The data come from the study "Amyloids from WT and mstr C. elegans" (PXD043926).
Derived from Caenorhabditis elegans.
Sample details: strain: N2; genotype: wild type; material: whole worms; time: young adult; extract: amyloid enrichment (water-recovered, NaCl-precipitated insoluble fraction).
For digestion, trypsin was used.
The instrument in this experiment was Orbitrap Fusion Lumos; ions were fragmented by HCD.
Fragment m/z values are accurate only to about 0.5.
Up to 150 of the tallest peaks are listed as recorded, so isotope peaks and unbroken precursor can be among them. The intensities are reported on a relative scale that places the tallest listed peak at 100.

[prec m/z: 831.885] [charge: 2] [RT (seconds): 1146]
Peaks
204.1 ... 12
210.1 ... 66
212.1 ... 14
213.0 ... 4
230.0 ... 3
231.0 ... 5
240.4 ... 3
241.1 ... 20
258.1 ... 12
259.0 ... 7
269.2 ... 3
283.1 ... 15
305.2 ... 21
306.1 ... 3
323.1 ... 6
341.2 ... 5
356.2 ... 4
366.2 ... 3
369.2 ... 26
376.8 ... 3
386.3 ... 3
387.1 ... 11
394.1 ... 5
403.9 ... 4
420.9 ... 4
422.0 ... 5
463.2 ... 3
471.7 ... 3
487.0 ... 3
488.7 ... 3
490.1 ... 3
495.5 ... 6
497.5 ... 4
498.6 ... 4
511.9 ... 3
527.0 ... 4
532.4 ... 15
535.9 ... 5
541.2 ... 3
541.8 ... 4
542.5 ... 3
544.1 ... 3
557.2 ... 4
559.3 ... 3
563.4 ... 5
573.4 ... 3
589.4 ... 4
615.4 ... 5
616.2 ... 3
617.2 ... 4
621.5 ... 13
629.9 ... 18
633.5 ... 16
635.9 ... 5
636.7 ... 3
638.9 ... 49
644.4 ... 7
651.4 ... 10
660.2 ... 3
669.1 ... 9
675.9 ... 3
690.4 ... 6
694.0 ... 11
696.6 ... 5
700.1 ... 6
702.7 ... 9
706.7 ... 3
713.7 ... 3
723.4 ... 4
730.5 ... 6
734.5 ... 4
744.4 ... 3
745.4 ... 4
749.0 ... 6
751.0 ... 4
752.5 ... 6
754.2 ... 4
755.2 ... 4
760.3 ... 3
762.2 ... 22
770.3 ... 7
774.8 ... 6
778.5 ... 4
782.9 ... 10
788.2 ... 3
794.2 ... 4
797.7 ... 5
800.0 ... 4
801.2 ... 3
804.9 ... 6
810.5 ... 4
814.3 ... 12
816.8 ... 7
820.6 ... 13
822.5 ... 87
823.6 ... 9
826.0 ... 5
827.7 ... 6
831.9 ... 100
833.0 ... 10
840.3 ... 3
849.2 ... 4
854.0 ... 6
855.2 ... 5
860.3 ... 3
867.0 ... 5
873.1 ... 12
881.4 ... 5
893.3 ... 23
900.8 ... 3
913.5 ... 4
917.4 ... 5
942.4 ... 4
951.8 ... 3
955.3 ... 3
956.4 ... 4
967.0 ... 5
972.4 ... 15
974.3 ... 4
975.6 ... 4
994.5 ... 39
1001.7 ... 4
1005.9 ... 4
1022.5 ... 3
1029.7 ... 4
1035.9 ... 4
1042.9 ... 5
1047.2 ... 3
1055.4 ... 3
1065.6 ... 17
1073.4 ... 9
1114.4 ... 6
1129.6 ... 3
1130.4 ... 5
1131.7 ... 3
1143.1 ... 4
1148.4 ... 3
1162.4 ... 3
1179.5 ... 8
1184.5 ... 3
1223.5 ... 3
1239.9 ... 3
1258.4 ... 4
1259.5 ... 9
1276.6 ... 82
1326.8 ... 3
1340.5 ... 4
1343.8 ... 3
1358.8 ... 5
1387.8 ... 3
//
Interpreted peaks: y2+ +GQ (204.1) | y3+ +T (305.2) | y5+ +KV (532.4) | y6+ +T (633.5) | y9+ +TME (994.5) | y10+ +A (1065.6) | y11+ +N (1179.5) | y12+ +P (1276.6) | y12++ (638.9) | b3+ +EEQ (387.1) | b7+ (770.3) | b11+ (1259.5) | y6-H2O+ (615.4) | y7-H2O+ (744.4) | y7-NH3+ (745.4) | y12-H2O++ (629.9) | y13-H2O++ (694.0) | b2-H2O+ (241.1) | b3-H2O+ (369.2) | b6-H2O+ (651.4) | b10-NH3+ (1114.4) | p-H2O++ (822.5)
Candidate peptides:
1. EEQPNATMETKVTGQ: 99%
Modifications: none
Formula: C67H111N19O28S
Calculated monoisotopic mass: 1661.7567 Da
Bonds covered: 10 of 14
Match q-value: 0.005
Protein: Protein unc-87 (unc-87, P37806)
Residues: 202-216
Organism: Caenorhabditis elegans
Precursor neutral mass: 1661.755 Da
Cleavage: one end was not made by the enzyme